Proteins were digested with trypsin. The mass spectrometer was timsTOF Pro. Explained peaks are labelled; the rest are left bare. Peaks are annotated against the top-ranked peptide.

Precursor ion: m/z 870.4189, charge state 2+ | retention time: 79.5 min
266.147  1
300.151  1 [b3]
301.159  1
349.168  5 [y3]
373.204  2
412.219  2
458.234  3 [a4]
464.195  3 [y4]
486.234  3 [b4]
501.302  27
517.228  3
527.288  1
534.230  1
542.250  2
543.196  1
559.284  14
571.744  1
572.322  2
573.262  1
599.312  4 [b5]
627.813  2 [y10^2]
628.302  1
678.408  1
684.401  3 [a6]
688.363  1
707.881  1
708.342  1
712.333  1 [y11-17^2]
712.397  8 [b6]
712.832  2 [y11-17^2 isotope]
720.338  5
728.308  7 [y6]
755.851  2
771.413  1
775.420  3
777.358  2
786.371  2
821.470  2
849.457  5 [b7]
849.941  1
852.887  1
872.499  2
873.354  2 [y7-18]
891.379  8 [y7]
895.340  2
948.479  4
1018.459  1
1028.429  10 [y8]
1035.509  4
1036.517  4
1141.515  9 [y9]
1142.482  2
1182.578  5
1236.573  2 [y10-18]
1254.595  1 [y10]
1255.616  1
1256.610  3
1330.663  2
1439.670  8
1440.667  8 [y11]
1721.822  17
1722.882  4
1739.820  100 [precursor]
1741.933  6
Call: GLEWILHYYTDSDK (very high)
Elemental formula: C81H114N18O25
Theoretical neutral mass: 1738.8203 Da
Error: +1.7 ppm
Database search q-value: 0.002
Precursor neutral mass: 1738.823 Da